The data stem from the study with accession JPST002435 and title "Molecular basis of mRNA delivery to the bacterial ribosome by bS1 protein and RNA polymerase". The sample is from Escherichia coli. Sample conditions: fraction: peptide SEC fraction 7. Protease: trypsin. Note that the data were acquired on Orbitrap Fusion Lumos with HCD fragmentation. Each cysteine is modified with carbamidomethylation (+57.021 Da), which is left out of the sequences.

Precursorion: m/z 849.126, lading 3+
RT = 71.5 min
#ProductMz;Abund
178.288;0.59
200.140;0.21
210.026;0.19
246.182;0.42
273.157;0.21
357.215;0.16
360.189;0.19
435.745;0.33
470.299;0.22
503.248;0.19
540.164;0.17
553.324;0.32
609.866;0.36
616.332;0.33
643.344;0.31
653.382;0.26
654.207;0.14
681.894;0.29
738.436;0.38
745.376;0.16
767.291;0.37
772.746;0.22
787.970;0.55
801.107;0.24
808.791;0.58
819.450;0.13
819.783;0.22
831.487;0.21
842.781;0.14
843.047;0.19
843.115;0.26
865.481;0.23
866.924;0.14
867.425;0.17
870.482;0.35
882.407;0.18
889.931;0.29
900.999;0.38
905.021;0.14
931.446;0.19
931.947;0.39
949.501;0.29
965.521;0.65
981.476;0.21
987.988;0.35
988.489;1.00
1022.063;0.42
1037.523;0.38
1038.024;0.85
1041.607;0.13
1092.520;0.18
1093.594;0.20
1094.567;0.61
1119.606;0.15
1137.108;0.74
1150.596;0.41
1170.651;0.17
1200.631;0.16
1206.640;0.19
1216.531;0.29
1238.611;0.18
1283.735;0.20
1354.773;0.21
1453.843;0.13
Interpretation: SGKSE(me)LEAFEVALENVRPTVEVK
How sure: very likely, 90%
Also possible: -
Modifications: methylation on E5 | Elemental formula: C112H185N29O38 | Explained intensity: 33% | Bonds covered: 13 of 22 | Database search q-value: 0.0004 | Species: Escherichia coli | Stretches of unproven order: S1-G2, F9-E10, N15-E21, V22-K23
Assignments: {"y2": 246.182, "b3": 273.157, "y3-H2O": 357.215, "b4": 360.189, "b5": 503.248, "b6": 616.332, "b7": 745.376, "y21(3+)": 801.107, "prec-H2O(3+)": 843.115, "y15(2+)": 865.481, "y16(2+)": 900.999, "y17(2+)": 965.521, "y18(2+)": 1022.063, "y9": 1041.607, "b10": 1092.520, "y19(2+)": 1093.594, "y20(2+)": 1137.108, "b21(2+)": 1150.596, "y10": 1170.651, "y11": 1283.735, "y12": 1354.773, "y13": 1453.843}